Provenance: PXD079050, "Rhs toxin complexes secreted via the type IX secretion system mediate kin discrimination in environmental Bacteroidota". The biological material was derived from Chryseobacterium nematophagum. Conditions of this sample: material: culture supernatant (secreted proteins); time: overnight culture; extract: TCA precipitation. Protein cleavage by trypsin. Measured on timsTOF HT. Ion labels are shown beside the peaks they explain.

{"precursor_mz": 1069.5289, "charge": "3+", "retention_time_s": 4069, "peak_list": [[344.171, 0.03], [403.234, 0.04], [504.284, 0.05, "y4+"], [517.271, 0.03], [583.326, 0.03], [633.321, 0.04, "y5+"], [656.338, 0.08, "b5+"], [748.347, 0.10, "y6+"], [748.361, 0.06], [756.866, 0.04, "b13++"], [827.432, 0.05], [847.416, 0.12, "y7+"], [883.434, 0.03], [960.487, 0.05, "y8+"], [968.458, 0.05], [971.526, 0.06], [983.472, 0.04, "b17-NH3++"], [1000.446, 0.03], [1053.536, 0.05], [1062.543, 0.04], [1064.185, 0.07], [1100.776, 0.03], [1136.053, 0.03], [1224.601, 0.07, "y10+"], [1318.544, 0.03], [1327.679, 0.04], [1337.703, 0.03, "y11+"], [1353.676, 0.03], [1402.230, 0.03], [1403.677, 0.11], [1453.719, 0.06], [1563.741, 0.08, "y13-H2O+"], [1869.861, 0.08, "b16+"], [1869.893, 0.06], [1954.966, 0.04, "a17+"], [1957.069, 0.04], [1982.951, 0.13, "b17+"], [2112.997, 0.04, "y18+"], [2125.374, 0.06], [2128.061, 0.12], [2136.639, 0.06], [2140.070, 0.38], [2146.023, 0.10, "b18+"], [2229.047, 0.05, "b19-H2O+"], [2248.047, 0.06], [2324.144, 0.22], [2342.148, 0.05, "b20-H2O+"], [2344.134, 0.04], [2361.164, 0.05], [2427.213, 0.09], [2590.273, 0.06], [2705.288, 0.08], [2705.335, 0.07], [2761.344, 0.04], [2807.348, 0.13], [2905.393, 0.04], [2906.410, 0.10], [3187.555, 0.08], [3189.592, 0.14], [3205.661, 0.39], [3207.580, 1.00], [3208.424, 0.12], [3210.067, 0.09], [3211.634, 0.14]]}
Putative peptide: IREEQPDLLTDSDIEDIYTLVDESIER (highly likely)
Precursor mass error: +4.2 ppm | Share of listed intensity explained: 21% | Bonds covered: 11 of 26 | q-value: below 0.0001 | Taxon: Chryseobacterium nematophagum | Residues whose order the peaks leave open: I1-Q5, P6-L9, T10-D13, I14-D16, S24-R27
Likely interfering peptide: GFVVTDYTGINEMVDHGMGDLQQVSALALK, charge 3, m/z 1070.20; its peaks: b4+ 403.234, y23+ 2427.213, y24+ 2590.273, y25+ 2705.288, y27+ 2905.393